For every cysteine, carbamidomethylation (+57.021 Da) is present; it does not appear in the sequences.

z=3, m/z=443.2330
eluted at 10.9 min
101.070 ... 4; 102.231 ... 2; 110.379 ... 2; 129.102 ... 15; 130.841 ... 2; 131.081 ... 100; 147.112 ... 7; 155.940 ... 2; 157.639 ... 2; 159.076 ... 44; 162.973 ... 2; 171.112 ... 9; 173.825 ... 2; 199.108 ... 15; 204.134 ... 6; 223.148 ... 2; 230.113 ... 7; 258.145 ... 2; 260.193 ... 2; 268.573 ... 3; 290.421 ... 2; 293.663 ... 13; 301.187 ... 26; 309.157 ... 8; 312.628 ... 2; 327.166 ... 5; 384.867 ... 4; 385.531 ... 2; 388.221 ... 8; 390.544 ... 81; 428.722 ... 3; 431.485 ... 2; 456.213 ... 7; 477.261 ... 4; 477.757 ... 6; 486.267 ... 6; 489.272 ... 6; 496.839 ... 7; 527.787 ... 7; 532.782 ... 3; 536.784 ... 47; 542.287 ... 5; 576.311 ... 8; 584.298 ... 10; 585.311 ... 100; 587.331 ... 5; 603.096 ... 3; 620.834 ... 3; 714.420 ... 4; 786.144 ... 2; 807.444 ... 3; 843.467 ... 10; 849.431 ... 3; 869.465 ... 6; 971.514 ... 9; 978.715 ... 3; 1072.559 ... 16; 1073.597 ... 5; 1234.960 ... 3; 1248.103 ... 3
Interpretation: SAPTQEKPTSPGK (near certain, 99%)
Modified residues: none | Formula: C56H94N16O21 | Calculated mass: 1326.6779 Da | Precursor mass error: -0.6 ppm | Share of listed intensity explained: 84% | Order not shown by the fragments: none
Matched peaks: 101.070: immonium Q, 129.102: y1-H2O, 131.081: a2, 147.112: y1, 159.076: b2, 171.112: int PT-CO, 199.108: int PT, 204.134: y2, 230.113: int TQ, 258.145: int EK, 293.663: y6 2+, 301.187: y3, 309.157: int PTQ-H2O, 327.166: int PTQ, 388.221: y4, 390.544: y11 3+, 477.261: y9-H2O 2+, 486.267: y9 2+, 489.272: y5, 527.787: y10-H2O 2+, 536.784: y10 2+, 576.311: y11-H2O 2+, 585.311: y11 2+, 620.834: y12 2+, 714.420: y7, 843.467: y8, 971.514: y9, 1072.559: y10

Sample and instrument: The sample is from Homo sapiens. The technique used to fragment the peptides was HCD.